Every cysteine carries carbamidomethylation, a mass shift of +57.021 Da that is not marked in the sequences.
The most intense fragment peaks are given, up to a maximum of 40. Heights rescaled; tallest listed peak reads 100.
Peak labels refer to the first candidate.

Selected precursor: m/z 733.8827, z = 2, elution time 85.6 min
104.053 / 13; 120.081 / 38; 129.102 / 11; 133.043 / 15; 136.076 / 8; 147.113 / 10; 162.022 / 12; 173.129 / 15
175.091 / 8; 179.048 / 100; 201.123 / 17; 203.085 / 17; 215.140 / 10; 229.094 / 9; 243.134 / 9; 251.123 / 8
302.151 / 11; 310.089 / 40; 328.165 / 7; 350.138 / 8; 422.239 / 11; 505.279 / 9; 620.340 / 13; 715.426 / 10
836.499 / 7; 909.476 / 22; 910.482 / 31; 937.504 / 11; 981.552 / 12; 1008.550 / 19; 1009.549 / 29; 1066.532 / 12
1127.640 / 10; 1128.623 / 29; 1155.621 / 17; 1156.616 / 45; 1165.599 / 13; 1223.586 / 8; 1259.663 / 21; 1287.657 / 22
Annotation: y1 at 147.113, y10 at 1165.599, b2 at 201.123, y1-18 at 129.102, a2 at 173.129, imm. F at 120.081
Shortlist: {"SITSSLQNVENFK": "likely, 70%"}

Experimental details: Peptides were produced with trypsin as the protease. These are HCD spectra.